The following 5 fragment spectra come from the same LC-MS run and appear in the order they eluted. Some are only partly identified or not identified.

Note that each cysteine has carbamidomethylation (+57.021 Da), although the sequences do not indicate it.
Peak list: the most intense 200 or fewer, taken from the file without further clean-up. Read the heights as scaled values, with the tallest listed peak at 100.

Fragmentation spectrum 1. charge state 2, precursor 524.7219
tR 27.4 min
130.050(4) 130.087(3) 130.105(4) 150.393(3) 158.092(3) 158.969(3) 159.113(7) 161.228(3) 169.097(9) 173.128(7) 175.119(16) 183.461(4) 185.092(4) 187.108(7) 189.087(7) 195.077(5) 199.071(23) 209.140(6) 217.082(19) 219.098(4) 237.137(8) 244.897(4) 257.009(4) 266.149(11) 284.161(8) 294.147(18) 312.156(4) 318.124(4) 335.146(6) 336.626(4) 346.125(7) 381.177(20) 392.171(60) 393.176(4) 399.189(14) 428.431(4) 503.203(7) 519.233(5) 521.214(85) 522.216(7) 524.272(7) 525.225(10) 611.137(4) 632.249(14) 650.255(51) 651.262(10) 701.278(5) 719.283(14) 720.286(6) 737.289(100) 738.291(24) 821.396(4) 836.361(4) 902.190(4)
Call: (-17.03)-QTVSEEGCR
How sure: 99%
PTMs: cyclisation to pyroglutamate on the N-terminus; Formula: C40H65N13O18S
Ion assignments:
158.092  y1-NH3
159.113  int(VS-CO)
169.097  int(VS-H2O)
175.119  y1
185.092  a2
187.108  int(VS)
189.087  int(SE-CO)
195.077  b2-H2O
199.071  int(SE-H2O)
217.082  int(SE)
284.161  a3
294.147  b3-H2O
312.156  b3
318.124  y2-NH3
335.146  y2
346.125  int(SEE)
381.177  b4-H2O
392.171  y3
393.176  y3 iso1
399.189  b4
503.203  y4-H2O
521.214  y4
522.216  y4 iso1
632.249  y5-H2O
650.255  y5
651.262  y5 iso1
719.283  y6-H2O
720.286  y6-H2O iso1
737.289  y6
738.291  y6 iso1
836.361  y7

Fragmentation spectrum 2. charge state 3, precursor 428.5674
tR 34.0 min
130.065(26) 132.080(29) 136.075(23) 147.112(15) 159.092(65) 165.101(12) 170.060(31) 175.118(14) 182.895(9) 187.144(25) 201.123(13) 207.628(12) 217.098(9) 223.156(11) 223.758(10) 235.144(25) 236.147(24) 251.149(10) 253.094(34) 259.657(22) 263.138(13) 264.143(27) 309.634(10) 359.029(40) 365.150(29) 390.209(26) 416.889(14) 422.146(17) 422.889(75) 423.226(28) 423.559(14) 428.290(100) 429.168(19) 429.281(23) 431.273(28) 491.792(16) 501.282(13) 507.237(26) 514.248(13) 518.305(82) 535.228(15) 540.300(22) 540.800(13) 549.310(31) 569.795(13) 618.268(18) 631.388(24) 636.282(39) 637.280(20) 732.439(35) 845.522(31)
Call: WDHLTLSQRK
How sure: 99%
PTMs: none; Formula: C57H90N18O16
Ion assignments:
147.112  y1
159.092  imm(W)
201.123  int(LS)
207.628  y3-NH3++
223.156  int(HL-CO)
251.149  int(HL)
253.094  int(DH)
259.657  y4++
422.889  p-NH3+++
423.226  p-NH3+++ iso1
423.559  p-NH3+++ iso2
431.273  y3
491.792  y8++
501.282  y4-NH3
518.305  y4
540.300  y9-H2O++
540.800  y9-H2O++ iso1
549.310  y9++
631.388  y5
732.439  y6
845.522  y7

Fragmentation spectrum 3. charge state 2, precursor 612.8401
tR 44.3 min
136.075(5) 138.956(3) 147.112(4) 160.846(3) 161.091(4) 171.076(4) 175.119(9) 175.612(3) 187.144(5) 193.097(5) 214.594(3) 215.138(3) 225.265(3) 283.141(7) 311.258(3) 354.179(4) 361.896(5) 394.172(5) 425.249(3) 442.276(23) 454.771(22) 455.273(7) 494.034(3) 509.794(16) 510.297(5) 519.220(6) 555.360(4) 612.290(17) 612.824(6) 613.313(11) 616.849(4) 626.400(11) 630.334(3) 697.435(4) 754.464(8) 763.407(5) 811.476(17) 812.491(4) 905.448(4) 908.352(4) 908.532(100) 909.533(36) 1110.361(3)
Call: TSQPGGAALPGLR
How sure: 99%
PTMs: none; Formula: C52H89N17O17
Ion assignments:
161.091  a2
171.076  b2-H2O
175.119  y1
283.141  int(QPG)
354.179  int(PGGAA)
425.249  y4-NH3
442.276  y4
454.771  y10++
455.273  y10++ iso1
555.360  y5
626.400  y6
697.435  y7
754.464  y8
811.476  y9
908.532  y10
909.533  y10 iso1

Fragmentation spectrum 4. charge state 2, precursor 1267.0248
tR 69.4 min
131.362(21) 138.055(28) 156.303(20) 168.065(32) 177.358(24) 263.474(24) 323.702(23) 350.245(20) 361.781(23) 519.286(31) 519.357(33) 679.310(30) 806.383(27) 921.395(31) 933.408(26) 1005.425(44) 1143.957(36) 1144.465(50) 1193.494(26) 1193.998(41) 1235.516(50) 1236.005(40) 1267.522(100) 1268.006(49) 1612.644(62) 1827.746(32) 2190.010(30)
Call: LPGM(+15.99)EYVDGDFQCHAFDSSNVE
How sure: 60%
Ion assignments:
806.383  b7
921.395  b8
1005.425  y9
1143.957  b20++
1144.465  b20++ iso1
1193.494  b21++
1193.998  b21++ iso1
1612.644  y14

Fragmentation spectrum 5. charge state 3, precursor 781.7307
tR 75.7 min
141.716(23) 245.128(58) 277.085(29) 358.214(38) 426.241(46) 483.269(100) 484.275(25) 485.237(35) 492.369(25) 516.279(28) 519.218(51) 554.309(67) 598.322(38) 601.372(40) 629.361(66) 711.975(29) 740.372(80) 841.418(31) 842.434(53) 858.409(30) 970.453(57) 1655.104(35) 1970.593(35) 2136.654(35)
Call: TGLPFLPGSSGVIM(+15.99)ETGEAGPPGR
How sure: 90%
PTMs: oxidation on M14; Formula: C102H163N27O34S
Ion assignments:
245.128  int(PF)
277.085  int(M(+15.99)E)
358.214  int(LPF)
426.241  y4
483.269  y5
484.275  y5 iso1
485.237  int(PGSSGV)
516.279  b5
554.309  y6
601.372  a6
629.361  b6
740.372  y8
841.418  y9
970.453  y10

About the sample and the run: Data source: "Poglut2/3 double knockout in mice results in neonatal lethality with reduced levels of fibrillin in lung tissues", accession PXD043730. Source species: Mus musculus. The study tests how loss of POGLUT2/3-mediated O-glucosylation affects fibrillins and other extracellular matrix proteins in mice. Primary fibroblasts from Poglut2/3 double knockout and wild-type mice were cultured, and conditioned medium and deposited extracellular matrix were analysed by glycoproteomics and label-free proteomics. Proteins were digested with trypsin. MS2 spectra: HCD, acquired on Q Exactive.